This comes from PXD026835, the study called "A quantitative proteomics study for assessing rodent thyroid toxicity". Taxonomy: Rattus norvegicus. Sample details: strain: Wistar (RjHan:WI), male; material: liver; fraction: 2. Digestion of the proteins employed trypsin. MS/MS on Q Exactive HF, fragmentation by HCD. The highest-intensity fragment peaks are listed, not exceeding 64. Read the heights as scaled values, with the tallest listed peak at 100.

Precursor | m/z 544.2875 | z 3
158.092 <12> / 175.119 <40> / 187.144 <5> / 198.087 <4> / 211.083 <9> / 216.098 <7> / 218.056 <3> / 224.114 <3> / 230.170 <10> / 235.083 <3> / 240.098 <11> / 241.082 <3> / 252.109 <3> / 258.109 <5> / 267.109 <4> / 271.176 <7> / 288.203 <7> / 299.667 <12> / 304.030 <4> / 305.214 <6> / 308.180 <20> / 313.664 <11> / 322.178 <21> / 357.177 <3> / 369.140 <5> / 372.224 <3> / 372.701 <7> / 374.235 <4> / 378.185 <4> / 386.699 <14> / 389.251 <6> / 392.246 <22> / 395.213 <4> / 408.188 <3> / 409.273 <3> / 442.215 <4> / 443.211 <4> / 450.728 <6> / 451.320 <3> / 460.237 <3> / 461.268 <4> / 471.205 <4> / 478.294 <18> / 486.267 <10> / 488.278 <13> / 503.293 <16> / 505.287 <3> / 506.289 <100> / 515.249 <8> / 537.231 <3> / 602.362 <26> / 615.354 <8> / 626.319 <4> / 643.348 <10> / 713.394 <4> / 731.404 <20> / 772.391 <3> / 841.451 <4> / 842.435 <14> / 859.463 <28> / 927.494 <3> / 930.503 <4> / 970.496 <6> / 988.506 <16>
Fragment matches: 506.29 is b(2), 175.12 is y(1), 859.46 is y(7), 602.36 is y(5), 392.25 is b(1), 322.18 is b(3)^2, 731.40 is y(6), 478.29 is a(2), 503.29 is y(4), 988.51 is y(8), 386.70 is b(4)^2, 842.44 is y(7)-NH3, 488.28 is b(2)-H2O, 158.09 is y(1)-NH3, 313.66 is b(3)-NH3^2, 240.10 is EQ-H2O internal, 486.27 is y(4)-NH3, 643.35 is b(3), 615.35 is a(3), 515.25 is b(6)^2, 288.20 is y(2), 216.10 is NT internal, 271.18 is y(2)-NH3, 389.25 is y(3), 450.73 is b(5)^2, 305.21 is cleaved tag, 970.50 is y(8)-H2O, 258.11 is EQ internal, 713.39 is y(6)-H2O, 378.19 is b(4)-NH3^2, 841.45 is y(7)-H2O, 267.11 is HE internal, 626.32 is b(3)-NH3, 198.09 is NT-H2O internal, 442.22 is b(5)-NH3^2, 357.18 is QEV internal, 372.22 is y(3)-NH3, 772.39 is b(4), 224.11 is NH-CO internal, 252.11 is NH internal
Match: (tmtpro)-SNHEQEVNTLR (confident, 99%)
Elemental formula: C61[13C]7H112N20[15N]2O24 | Monoisotopic mass: 1629.8395 Da | Precursor mass error: +0.7 ppm | Bond coverage: 10 of 10 | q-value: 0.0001 | Residues the ladder does not order: none